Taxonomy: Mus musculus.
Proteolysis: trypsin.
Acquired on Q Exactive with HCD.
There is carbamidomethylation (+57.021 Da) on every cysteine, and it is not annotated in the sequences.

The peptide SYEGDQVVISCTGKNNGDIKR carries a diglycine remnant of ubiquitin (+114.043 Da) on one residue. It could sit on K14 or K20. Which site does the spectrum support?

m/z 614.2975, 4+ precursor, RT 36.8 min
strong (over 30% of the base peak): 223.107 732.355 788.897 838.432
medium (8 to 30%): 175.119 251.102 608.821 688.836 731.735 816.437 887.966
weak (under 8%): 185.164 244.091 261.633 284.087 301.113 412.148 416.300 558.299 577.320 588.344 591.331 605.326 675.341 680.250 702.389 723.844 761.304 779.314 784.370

The observation of y3 at 416.300 and y5 at 588.344 is consistent with K14 and inconsistent with K20. K14 carries the modification: SYEGDQVVISCTGK[GG]NNGDIKR.

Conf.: 0.98
Peak labels: 223.107 a2; 732.355 y12++; 788.897 y13++; 838.432 y14++; 608.821 y10++; 175.119 y1; 688.836 y11++; 251.102 b2; 816.437 y7; 887.966 y15++; 723.844 y12-NH3++; 680.250 b6; 558.299 y9++; 416.300 y3; 779.314 b7; 301.113 int GDQ; 702.389 y6; 761.304 b7-H2O; 588.344 y5; 244.091 int DQ